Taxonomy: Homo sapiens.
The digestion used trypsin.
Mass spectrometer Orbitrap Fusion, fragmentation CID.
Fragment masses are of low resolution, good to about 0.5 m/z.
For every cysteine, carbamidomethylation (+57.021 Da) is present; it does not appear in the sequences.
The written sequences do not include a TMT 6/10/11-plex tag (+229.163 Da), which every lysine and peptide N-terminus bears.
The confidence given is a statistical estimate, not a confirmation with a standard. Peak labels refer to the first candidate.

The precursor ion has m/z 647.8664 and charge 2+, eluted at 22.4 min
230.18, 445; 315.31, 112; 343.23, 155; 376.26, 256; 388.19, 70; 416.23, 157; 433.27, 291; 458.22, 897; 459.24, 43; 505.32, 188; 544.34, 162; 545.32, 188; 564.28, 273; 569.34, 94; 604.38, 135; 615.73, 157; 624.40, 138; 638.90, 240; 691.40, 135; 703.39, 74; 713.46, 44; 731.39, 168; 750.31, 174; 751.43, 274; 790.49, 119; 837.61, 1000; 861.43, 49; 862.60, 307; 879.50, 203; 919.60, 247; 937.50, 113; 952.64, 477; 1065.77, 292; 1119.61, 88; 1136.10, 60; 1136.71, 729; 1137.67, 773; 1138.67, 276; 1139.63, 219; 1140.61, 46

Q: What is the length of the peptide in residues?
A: Number of residues: 7.

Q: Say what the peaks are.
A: a1 at 315.31 | b1 at 343.23 | y1 at 376.26 | y2-17 at 416.23 | y2 at 433.27 | b2 at 458.22 | b2 isotope at 459.24 | b3 at 545.32 | y3 at 564.28 | precursor-18(2+) at 638.90 | a4 at 703.39 | b4-18 at 713.46 | b4 at 731.39 | y4 at 750.31 | y5 at 837.61 | b5 at 862.60 | y6 at 952.64

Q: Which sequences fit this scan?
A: IDSWMGK, confident, 99%

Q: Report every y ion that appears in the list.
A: y1, y2, y3, y4, y5 and y6.

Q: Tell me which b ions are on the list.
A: b1, b2, b3, b4 and b5.